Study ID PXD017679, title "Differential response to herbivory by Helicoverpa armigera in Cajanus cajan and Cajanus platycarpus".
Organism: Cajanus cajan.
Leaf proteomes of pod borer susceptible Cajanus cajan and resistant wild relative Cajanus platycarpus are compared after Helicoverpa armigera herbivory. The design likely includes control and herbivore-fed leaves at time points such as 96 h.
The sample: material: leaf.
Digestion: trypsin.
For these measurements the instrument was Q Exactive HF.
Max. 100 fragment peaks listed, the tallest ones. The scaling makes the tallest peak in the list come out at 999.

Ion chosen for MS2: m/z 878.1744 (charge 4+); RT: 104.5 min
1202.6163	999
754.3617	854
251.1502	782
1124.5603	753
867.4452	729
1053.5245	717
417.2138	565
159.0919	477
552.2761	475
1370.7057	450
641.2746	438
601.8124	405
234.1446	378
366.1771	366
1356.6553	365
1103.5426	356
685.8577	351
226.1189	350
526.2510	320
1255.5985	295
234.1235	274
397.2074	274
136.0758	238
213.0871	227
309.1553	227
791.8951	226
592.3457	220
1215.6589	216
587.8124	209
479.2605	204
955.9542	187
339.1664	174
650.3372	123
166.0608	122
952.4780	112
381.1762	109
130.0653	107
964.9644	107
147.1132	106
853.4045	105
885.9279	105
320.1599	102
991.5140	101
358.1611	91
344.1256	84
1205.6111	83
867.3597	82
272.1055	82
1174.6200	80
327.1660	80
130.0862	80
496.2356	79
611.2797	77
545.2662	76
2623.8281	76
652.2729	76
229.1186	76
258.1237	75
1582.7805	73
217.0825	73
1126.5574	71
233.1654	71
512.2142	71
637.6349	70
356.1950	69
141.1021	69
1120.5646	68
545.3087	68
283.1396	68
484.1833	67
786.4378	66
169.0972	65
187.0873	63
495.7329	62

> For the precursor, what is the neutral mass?
The neutral mass is 3508.668 Da, from (m/z − 1.00728) × 4.

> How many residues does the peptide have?
Length: 32 residues.

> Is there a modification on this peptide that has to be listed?
No modification to report.

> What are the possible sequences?
IHDLIGTHTDVPAPDMGTGPQTMAWILDEYSK - 0.99

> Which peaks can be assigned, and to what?
mz,ion
130.0862,y1-NH3+
136.0758,Y immonium
141.1021,int. PA-CO
147.1132,y1+
159.0919,W immonium
169.0972,int. PA
213.0871,int. PD
217.0825,int. TD
226.1189,int. PQ
229.1186,int. DL
234.1446,y2+
251.1502,b2+
258.1237,int. AW
283.1396,int. GPQ
309.1553,int. PQT-H2O
327.1660,int. PQT
344.1256,int. PDM
358.1611,int. LDE
366.1771,b3+
381.1762,int. PAPD
397.2074,y3+
479.2605,b4+
512.2142,int. PAPDM
526.2510,y4+
552.2761,b10++
592.3457,b5+
601.8124,b11++
641.2746,y5+
650.3372,b12++
685.8577,b13++
754.3617,y6+
791.8951,b15++
867.4452,y7+
885.9279,b17++
955.9542,b19-H2O++
964.9644,b19++
1053.5245,y8+
1103.5426,b10+
1124.5603,y9+
1174.6200,a11+
1202.6163,b11+
1255.5985,y10+
1356.6553,y11+
1370.7057,b13+
1582.7805,b15+

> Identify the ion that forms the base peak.
The peak at m/z 1202.6163 is the ion b11+, which here means the first 11 residues (IHDLIGTHTDV), charge 1+.

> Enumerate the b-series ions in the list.
b2, b3, b4, b5, b10, b11, b12, b13, b15, b17 and b19.